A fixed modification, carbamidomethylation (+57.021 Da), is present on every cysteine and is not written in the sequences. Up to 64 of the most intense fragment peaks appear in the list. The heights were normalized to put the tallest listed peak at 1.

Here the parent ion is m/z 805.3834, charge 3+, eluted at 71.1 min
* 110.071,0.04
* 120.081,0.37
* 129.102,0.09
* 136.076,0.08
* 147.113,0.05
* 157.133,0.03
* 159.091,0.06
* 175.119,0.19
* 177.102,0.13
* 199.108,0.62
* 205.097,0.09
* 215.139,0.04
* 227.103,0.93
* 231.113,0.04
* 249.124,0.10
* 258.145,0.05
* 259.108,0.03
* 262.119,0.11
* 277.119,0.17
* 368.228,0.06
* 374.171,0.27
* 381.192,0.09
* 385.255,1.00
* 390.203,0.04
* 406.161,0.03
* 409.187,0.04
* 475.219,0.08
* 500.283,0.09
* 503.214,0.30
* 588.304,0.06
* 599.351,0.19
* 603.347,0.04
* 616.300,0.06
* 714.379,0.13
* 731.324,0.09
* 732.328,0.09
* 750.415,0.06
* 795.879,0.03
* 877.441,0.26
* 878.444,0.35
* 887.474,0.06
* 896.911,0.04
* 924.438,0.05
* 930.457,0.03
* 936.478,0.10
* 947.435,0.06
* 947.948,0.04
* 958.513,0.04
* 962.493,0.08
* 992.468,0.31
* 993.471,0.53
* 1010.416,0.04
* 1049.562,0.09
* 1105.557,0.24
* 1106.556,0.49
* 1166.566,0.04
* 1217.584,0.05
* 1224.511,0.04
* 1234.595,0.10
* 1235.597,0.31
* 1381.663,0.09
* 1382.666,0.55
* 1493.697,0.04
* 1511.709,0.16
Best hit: GFGFITGEDGNDVFAHFSQIQK
Match confidence: fairly high, 90%
Modified residues: none
Molecular formula: C110H156N28O34
Theoretical neutral mass: 2413.1339 Da
Matched intensity: 12%
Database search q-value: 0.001
Residues whose order the peaks leave open: G1-F2, I5-F14, S18-Q21
Peaks accounted for:
- 110.07: Imm-H
- 120.08: Imm-F
- 129.10: y1-H2O
- 147.11: y1
- 177.10: a2
- 205.10: b2
- 258.15: y2-NH3
- 262.12: b3
- 381.19: a4
- 409.19: b4
- 603.35: y5
- 750.42: y6
- 887.47: y7
- 958.51: y8

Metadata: Digestion enzyme: trypsin. Instrument used: Orbitrap Exploris 480. Fragmentation used: HCD.